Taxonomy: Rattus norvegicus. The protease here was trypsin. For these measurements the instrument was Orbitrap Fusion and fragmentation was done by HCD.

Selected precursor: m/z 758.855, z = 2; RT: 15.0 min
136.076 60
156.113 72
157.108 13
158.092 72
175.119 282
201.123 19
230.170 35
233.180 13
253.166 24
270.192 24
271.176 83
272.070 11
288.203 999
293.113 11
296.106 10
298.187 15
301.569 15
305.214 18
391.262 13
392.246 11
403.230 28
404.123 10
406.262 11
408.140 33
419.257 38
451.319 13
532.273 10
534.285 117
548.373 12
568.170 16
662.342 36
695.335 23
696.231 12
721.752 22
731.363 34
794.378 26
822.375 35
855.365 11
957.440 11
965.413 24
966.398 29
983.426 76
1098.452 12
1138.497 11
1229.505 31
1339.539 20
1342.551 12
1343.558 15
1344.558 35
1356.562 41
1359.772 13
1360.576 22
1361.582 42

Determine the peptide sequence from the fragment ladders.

Precursor: m/z 758.855; charge: 2+; neutral mass: 1515.695 Da.

y ladder from the C-terminus, baseline water + proton = 19.018:
y1 175.119: +156.101 = R
y2 288.203: +113.084 = L/I
y3 403.230: +115.027 = D
y4 532.273: +129.043 = E
y5 695.335: +163.062 = Y
y6 855.365: +160.030 = C(+57.02)
y7 983.426: +128.061 = Q
y8 1098.452: +115.026 = D
How far from the last y ion to MH+? 418.25 = N with the terminal +304.21

b ions, from the N-terminus, starting at a proton (1.007):
b1 419.257: +418.250 = N with the terminal +304.21
b2 534.285: +115.028 = D
b3 662.342: +128.057 = Q
b4 822.375: +160.033 = C(+57.02)
b(n) 1229.505: +407.130 = an open gap
The last b ion falls 269.19 short of MH+ minus water, which corresponds to a gap (could be L/I + R, in either order)

Sequence matched: [+304.2071]-NDQC[+57.0215]YEDIR (theoretical mass 1515.695 Da). The ladders do not distinguish L from I.

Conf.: confident
Peaks accounted for: imm(Y) at 136.076; y1-H2O at 157.108; y1-NH3 at 158.092; y1 at 175.119; y2-H2O at 270.192; y2-NH3 at 271.176; y2 at 288.203; int. YE at 293.113; intact tag at 305.214; a1 at 391.262; y3 at 403.230; int. DQC[+57.0215] at 404.123; int. YED at 408.140; b1 at 419.257; y4 at 532.273; b2 at 534.285; int. C[+57.0215]YED at 568.170; b3 at 662.342; y5 at 695.335; a4 at 794.378; b4 at 822.375; y6 at 855.365; y7-H2O at 965.413; y7-NH3 at 966.398; y7 at 983.426; y8 at 1098.452; b7 at 1229.505